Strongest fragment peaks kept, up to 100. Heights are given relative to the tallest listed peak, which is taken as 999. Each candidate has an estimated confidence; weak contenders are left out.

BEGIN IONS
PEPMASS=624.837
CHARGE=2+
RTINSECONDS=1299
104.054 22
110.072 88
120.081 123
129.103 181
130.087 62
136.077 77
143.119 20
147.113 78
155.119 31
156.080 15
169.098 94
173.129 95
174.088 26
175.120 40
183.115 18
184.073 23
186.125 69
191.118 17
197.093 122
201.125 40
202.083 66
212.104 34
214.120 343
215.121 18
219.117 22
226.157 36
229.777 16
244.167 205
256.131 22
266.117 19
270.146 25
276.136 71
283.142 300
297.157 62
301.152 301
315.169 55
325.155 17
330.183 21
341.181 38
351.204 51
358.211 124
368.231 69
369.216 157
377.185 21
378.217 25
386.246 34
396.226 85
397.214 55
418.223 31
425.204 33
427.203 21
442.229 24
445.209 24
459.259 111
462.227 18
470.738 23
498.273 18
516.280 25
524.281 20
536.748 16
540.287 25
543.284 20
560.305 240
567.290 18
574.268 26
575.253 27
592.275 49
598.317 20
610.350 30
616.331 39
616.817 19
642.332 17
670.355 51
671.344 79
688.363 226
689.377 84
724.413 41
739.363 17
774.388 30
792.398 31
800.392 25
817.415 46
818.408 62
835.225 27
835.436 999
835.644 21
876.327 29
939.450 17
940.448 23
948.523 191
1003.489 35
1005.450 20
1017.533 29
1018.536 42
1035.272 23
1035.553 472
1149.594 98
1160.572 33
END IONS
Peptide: VNSIFQTTNPK [secure, 99%]
Mods: none
Elemental formula: C55H89N15O18
Calculated mass: 1247.6510 Da
Bond coverage: 10 of 10
Protein match: Pyridine nucleotide-disulfide oxidoreductase (C3Y92_19830, A0A4P6HQF6)
Stretches of unproven order: none
Fragment annotation:
imm. F: 120.08
y(1)-H2O: 129.10
y(1)-NH3: 130.09
y(1): 147.11
internal SI-CO: 173.13
internal NS-CO: 174.09
internal SI-H2O: 183.12
internal NS-H2O: 184.07
a(2): 186.13
b(2)-NH3: 197.09
internal SI: 201.13
internal NS: 202.08
internal NP: 212.10
b(2): 214.12
b(2) M+1: 215.12
y(2)-H2O: 226.16
y(2): 244.17
internal FQ: 276.14
b(3)-H2O: 283.14
internal NSI-H2O: 297.16
b(3): 301.15
internal NSI: 315.17
y(3)-NH3: 341.18
y(3): 358.21
internal FQT: 377.19
b(4)-H2O: 396.23
b(4)-NH3: 397.21
y(7)^2: 418.22
y(4)-NH3: 442.23
internal QTTN: 445.21
y(4): 459.26
y(5)-NH3: 543.28
y(5): 560.31
y(6)-H2O: 670.36
y(6): 688.36
y(7)-NH3: 818.41
y(7): 835.44
y(8): 948.52
y(9)-H2O: 1017.53
y(9)-NH3: 1018.54
y(9): 1035.55
y(10): 1149.59

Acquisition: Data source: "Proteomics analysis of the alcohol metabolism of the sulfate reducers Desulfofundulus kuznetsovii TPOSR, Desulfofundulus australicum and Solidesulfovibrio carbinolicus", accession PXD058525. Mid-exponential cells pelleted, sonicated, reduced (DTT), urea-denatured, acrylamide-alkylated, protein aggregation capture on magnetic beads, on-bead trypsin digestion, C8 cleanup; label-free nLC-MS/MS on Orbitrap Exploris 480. Experimental condition: material: cells; genotype: wild type; treatment: electron donor: methanol; dose: 20 mM; medium: sulfate basal medium with cobalt and vitamin B12; time: mid-exponential phase. Protease for the digest: trypsin. Fragment spectra were generated by HCD and measured on Orbitrap Exploris 480.